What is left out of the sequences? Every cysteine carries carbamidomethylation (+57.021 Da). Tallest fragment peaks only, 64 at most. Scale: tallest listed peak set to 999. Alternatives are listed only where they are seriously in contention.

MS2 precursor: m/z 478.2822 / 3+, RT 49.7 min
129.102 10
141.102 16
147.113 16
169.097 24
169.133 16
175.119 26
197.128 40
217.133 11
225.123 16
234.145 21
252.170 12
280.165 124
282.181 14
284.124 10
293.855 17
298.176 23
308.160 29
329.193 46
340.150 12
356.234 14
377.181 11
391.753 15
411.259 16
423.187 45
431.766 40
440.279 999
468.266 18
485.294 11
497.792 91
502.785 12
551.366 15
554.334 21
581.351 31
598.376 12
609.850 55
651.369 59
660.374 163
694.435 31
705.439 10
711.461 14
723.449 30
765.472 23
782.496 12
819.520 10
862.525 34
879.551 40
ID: PDIIDPAILRPGR
Chance of being right: 0.45
Competing matches: PDILDPALLRPGR (confidence 0.45); PDLLDPALLRPGR (confidence 0.10)
Precursor neutral mass: 1431.825 Da
Identified fragments for the first candidate: 175.12 is y1 | 329.19 is y3 | 485.29 is y4 | 598.38 is y5 | 711.46 is y6 | 356.23 is y6 2+ | 782.50 is y7 | 391.75 is y7 2+ | 879.55 is y8 | 440.28 is y8 2+ | 497.79 is y9 2+ | 554.33 is y10 2+ | 468.27 is y4-NH3 | 581.35 is y5-NH3 | 694.44 is y6-NH3 | 765.47 is y7-NH3 | 862.53 is y8-NH3 | 431.77 is y8-NH3 2+ | 308.16 is b3-H2O | 298.18 is a3 | 141.10 is int PA-CO | 169.10 is int PA | 282.18 is int PAI | 284.12 is int DPA | 551.37 is int PAILR

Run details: Sample source (organism): Homo sapiens. Recorded for this sample: clinical group: histologically normal; time: adult; material: CD8+ T cells; extract: basic reversed-phase peptide fractionation; method: basic reversed-phase fractionation, LTQ Orbitrap Elite; fraction: 14. The enzyme used for digestion was trypsin. The spectra were recorded with HCD fragmentation.